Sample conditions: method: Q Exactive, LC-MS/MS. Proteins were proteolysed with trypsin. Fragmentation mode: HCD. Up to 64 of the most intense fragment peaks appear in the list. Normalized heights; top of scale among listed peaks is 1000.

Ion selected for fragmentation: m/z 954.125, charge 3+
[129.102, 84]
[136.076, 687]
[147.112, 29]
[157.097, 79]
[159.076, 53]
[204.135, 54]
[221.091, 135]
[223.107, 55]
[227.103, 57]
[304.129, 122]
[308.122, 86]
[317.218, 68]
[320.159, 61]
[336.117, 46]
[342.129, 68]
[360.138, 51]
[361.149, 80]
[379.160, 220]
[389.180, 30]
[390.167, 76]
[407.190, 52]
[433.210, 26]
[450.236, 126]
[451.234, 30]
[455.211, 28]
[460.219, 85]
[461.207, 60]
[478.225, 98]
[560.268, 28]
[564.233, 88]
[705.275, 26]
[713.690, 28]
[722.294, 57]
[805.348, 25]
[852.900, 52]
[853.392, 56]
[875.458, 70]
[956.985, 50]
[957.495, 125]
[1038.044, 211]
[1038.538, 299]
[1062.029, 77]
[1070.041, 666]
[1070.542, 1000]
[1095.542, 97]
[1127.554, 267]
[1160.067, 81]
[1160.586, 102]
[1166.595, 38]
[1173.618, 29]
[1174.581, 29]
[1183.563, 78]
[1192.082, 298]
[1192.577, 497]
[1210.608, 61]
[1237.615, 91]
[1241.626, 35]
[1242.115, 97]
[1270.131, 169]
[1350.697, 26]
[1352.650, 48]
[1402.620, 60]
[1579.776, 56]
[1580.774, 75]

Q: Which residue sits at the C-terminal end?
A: Lysine [K].

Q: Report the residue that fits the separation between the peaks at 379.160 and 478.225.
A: The distance between the peaks is 99.065, which fits the residue mass of valine (V), 99.068.

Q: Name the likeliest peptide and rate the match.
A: ASYGVEDPEYAVTQLAQTTM(ox)RSELGK
Conf.: high

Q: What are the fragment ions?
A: [(1070.542, "y(19)^2 iso1"), (136.076, "immonium Y"), (1070.041, "y(19)^2"), (1192.577, "y(21)^2 iso1"), (1038.538, "y(9)"), (1192.082, "y(21)^2"), (1127.554, "y(20)^2"), (379.160, "b(4)"), (1038.044, "y(19)-64^2"), (1270.131, "y(23)^2"), (221.091, "int. YG"), (450.236, "a(5)"), (304.129, "b(3)-18"), (478.225, "b(5)"), (1237.615, "y(11)"), (308.122, "int. SYG"), (460.219, "b(5)-18"), (129.102, "y(1)-18"), (361.149, "b(4)-18"), (157.097, "int. GV"), (1183.563, "y(21)-17^2"), (390.167, "int. PEY"), (875.458, "y(16)^2"), (317.218, "y(3)"), (342.129, "int. EDP"), (320.159, "int. YGV"), (227.103, "int. PE"), (722.294, "b(7)"), (204.135, "y(2)"), (159.076, "b(2)"), (407.190, "int. SYGV"), (956.985, "y(17)^2"), (1166.595, "y(10)"), (1241.626, "y(22)^2"), (1173.618, "y(11)-64"), (147.112, "y(1)"), (560.268, "int. PEYAV"), (1350.697, "y(12)")]

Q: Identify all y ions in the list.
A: y1, y2, y3, y9, y10, y11, y12, y16, y17, y19, y20, y21, y22 and y23.